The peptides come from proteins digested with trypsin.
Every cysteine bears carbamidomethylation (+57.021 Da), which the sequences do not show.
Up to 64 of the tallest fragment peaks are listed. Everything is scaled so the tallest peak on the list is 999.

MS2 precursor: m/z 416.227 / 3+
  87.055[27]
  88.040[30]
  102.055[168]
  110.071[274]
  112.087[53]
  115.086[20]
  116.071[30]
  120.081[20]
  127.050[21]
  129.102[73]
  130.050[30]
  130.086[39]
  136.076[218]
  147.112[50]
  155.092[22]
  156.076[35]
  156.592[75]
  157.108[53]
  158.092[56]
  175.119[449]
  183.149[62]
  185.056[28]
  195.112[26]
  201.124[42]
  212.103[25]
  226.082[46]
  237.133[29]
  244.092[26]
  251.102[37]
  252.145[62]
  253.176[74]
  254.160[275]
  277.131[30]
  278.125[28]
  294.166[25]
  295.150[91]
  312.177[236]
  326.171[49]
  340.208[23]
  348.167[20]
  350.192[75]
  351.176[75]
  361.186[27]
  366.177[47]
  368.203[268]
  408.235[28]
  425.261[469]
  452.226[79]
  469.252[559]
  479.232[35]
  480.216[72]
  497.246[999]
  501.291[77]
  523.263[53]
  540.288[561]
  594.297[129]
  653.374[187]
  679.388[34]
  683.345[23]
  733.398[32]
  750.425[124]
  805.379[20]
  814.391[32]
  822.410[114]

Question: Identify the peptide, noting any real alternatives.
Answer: RPNEPLDLHR (99%)

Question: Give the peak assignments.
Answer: Imm-N = 87.06; Imm-D = 88.04; Imm-E = 102.06; Imm-H = 110.07; Imm-R-NH3 = 112.09; y2 2+ = 156.59; y1-H2O = 157.11; y1-NH3 = 158.09; y1 = 175.12; int(PN) = 212.10; int(NE-H2O) = 226.08; b2-NH3 = 237.13; int(NE) = 244.09; b2 = 254.16; y2-H2O = 294.17; y2-NH3 = 295.15; y2 = 312.18; int(PLD) = 326.17; a3 = 340.21; b3-H2O = 350.19; b3-NH3 = 351.18; int(DLH) = 366.18; b3 = 368.20; y3-NH3 = 408.24; y3 = 425.26; a4 = 469.25; b4-H2O = 479.23; b4-NH3 = 480.22; b4 = 497.25; y4-NH3 = 523.26; y4 = 540.29; b5 = 594.30; y5 = 653.37; y6-NH3 = 733.40; y6 = 750.43; b7-NH3 = 805.38; b7 = 822.41

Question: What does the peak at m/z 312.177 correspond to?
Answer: m/z 312.177 is y2: the last 2 residues (HR), charge 1+.

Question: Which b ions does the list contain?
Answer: b2, b3, b4, b5 and b7.